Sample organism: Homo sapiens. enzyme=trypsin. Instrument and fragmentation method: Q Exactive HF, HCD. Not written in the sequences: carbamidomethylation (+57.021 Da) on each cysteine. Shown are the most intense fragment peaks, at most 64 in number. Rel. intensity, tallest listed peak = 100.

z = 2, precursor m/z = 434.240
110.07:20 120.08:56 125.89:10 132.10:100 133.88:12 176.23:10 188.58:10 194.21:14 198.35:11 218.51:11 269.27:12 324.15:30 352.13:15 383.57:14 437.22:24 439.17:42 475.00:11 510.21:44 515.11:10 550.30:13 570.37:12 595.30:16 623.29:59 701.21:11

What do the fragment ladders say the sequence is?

With m/z 434.240 and charge 2+, the precursor has a neutral mass of 866.465 Da.

b ladder as read from the N-terminus, with a proton (1.007) as the base:
b2 324.15: +323.14 = possibly H + W (order not shown)
b3 439.17: +115.02 = D
b4 510.21: +71.04 = A
b5 623.29: +113.08 = L/I
Spacing between the final b ion and MH+ minus water: 226.17 = a gap consistent with L/I + L/I

These singly charged ions give only part of the sequence: <gap 323.14>DAL<gap 226.17>. Read L as L or I.

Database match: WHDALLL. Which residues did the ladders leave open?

- WH: calculated 323.138, observed 323.14
- LL: calculated 226.168, observed 226.17
Peptide mass: 866.465 Da (calculated).

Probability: 0.98
Peak identities:
immonium H 110.07
y1 132.10
b2 324.15
internal-HDAL 437.22
b3 439.17
b4 510.21
a5 595.30
b5 623.29